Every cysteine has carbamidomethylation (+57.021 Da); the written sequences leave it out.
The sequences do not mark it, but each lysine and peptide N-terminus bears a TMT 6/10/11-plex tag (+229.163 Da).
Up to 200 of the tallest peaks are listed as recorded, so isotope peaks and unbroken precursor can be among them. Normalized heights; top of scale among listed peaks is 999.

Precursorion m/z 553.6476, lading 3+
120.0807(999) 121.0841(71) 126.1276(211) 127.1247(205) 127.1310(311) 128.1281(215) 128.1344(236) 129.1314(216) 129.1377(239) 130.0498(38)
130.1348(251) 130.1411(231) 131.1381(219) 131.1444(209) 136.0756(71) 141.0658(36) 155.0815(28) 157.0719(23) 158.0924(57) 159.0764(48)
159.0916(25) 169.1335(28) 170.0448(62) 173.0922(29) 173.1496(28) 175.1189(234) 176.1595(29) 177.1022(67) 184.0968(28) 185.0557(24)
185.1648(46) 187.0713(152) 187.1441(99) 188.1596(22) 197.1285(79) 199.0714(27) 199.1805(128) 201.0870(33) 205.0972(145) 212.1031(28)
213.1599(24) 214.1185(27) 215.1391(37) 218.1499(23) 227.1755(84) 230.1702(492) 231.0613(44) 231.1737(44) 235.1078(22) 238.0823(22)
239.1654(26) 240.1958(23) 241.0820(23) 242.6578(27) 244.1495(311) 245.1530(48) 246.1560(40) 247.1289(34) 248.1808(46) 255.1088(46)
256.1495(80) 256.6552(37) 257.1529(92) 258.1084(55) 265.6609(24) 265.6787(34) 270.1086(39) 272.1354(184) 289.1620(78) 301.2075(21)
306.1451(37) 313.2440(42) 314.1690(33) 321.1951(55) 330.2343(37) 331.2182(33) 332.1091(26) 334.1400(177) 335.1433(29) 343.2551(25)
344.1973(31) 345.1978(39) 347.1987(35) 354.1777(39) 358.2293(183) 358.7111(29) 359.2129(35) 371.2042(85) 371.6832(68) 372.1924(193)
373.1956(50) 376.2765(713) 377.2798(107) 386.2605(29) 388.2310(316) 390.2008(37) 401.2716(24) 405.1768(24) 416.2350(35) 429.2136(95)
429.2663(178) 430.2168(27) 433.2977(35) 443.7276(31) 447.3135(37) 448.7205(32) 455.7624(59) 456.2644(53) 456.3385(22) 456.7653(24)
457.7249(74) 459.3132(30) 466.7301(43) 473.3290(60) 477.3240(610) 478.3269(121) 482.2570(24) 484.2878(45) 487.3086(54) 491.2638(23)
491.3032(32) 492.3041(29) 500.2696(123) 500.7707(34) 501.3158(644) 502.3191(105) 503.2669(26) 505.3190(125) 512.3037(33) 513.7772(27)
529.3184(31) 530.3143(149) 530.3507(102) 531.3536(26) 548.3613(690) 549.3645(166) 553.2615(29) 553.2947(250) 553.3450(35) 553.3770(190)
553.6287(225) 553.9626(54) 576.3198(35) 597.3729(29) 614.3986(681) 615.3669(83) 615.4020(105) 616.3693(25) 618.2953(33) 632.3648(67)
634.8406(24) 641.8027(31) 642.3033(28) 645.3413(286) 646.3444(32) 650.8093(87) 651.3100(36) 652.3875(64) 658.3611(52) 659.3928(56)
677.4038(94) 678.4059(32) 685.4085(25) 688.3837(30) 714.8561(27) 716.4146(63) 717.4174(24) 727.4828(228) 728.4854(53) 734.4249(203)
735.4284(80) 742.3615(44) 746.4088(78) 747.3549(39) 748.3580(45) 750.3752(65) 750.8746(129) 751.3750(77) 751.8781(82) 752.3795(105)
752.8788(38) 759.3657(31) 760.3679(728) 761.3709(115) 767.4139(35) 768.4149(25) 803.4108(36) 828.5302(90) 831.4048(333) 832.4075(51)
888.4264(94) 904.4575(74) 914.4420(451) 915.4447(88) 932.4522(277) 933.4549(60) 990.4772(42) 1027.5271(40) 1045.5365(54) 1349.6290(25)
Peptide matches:
1) QATDDATLLIVNR (confidence 0.99)
Modifications: only the fixed ones | Mass error: +0.5 ppm | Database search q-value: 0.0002 | Taxon: Rattus norvegicus | Neutral mass: 1657.921 Da | Residues whose order the peaks leave open: none
Labelled peaks:
* 126.1276 = reporter ion
* 127.1247 = reporter ion
* 127.1310 = reporter ion
* 128.1281 = reporter ion
* 128.1344 = reporter ion
* 129.1314 = reporter ion
* 129.1377 = reporter ion
* 130.1348 = reporter ion
* 130.1411 = reporter ion
* 131.1381 = reporter ion
* 131.1444 = reporter ion
* 158.0924 = y1-NH3
* 175.1189 = y1
* 230.1702 = intact tag
* 231.1737 = intact tag M+1
* 272.1354 = y2-NH3
* 289.1620 = y2
* 330.2343 = a1
* 332.1091 = internal TDD
* 358.2293 = b1
* 371.2042 = y3-NH3
* 388.2310 = y3
* 401.2716 = a2
* 429.2663 = b2
* 484.2878 = y4-NH3
* 501.3158 = y4
* 502.3191 = y4 M+1
* 512.3037 = b3-H2O
* 530.3143 = b3
* 597.3729 = y5-NH3
* 614.3986 = y5
* 615.4020 = y5 M+1
* 645.3413 = b4
* 646.3444 = b4 M+1
* 727.4828 = y6
* 728.4854 = y6 M+1
* 742.3615 = b5-H2O
* 760.3679 = b5
* 761.3709 = b5 M+1
* 803.4108 = a6
* 828.5302 = y7
* 831.4048 = b6
* 832.4075 = b6 M+1
* 904.4575 = a7
* 914.4420 = b7-H2O
* 915.4447 = b7-H2O M+1
* 932.4522 = b7
* 933.4549 = b7 M+1
* 1027.5271 = b8-H2O
* 1045.5365 = b8

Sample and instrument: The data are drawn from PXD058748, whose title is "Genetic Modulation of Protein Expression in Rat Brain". Species: Rattus norvegicus. Recorded for this sample: material: whole brain. The digestion used trypsin. Mass spectrometer Orbitrap Fusion, fragmentation HCD.